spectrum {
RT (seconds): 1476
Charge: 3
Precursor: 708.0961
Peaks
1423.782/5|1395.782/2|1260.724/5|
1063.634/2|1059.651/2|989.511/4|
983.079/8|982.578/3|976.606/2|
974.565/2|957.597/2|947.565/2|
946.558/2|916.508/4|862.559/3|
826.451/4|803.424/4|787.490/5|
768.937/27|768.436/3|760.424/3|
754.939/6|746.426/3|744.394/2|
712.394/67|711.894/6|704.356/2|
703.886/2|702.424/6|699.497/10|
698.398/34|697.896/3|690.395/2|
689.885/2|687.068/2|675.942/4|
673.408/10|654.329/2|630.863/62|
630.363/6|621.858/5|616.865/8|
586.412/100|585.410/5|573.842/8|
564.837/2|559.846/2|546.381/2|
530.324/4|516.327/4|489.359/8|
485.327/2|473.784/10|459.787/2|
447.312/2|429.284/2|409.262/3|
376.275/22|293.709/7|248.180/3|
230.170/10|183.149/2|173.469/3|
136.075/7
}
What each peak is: y1 +K[TMT6plex] at 376.275; y2 +I at 489.359; y3 +P at 586.412; y3²⁺ at 293.709; y4 +I at 699.497; y5 +Y at 862.559; y6 +N at 976.606; y7 +S at 1063.634; b3²⁺ +[TMT6plex]-TK[TMT6plex]E at 409.262; b4 +E at 946.558; b4²⁺ at 473.784; b5 +L at 1059.651; b5²⁺ at 530.324; b6²⁺ +S at 573.842; b7 +N at 1260.724; b7²⁺ at 630.863; b8 +Y at 1423.782; b8²⁺ at 712.394; b9²⁺ +I at 768.937; b6-H2O²⁺ at 564.837; b7-H2O²⁺ at 621.858; b8-NH3²⁺ at 703.886; b9-NH3²⁺ at 760.424; a8 at 1395.782; prec-NH3³⁺ at 702.424; Imm-Y at 136.075; cleaved tag at 230.170
Candidate sequences: {"[TMT6plex]-TK[TMT6plex]EELSNYIPIK[TMT6plex]": 0.99}
Monoisotopic mass: 2121.2654 Da | Mass error: +0.5 ppm | Intensity explained: 71% | Backbone bonds with an ion: 9 of 11 | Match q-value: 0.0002 | Protein match: non-specific serine/threonine protein kinase (CTHT_0061830, G0SFF2) | Protein's organism: Chaetomium thermophilum

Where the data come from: Species: Thermochaetoides thermophila. Recorded for this sample: strain: CGMCC 3.17990; material: mycelium; medium: CCM medium; time: 3 days growth; temperature: 30, 50 and 55 °C mixed in one TMT set; fraction: 15. Digested with trypsin. Note that the data were acquired on Q Exactive Plus with HCD fragmentation.